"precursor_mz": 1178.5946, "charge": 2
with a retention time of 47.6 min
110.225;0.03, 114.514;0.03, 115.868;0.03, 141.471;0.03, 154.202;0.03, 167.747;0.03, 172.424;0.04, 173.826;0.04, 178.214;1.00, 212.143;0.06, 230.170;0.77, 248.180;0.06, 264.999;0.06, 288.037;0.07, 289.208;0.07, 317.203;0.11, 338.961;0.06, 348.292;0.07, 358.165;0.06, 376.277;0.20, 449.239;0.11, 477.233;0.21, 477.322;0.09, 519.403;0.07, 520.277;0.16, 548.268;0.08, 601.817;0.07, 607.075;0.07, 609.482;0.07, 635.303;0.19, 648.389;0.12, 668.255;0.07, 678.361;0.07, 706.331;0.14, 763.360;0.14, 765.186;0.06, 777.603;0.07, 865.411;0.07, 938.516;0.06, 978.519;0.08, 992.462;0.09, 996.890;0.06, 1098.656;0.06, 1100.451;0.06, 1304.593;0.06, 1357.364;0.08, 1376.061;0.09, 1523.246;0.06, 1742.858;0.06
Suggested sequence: (+229.16)-SC(+57.02)ASAGTQC(+57.02)LISGWGNTK(+229.16) 0.99
Formula: C93[13C]8H164N26[15N]2O32S2 | Error: +1.3 ppm | Protein: Serine protease 1 (PRSS1, P00760) | Position in protein: 131-148 | Observed mass: 2355.175 Da
Peak identities:
230.170 → cleaved tag
289.208 → a1
317.203 → b1
376.277 → y1
449.239 → a2
477.233 → b2
477.322 → y2
520.277 → a3
548.268 → b3
635.303 → b4
648.389 → y4
706.331 → b5
763.360 → b6
978.519 → y7
992.462 → b8

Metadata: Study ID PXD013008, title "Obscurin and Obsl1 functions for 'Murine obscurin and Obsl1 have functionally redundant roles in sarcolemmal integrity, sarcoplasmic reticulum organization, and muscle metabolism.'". The sample originates from Mus musculus. Proteins were cut into peptides with trypsin. Note that the data were acquired on LTQ Orbitrap Elite with HCD fragmentation.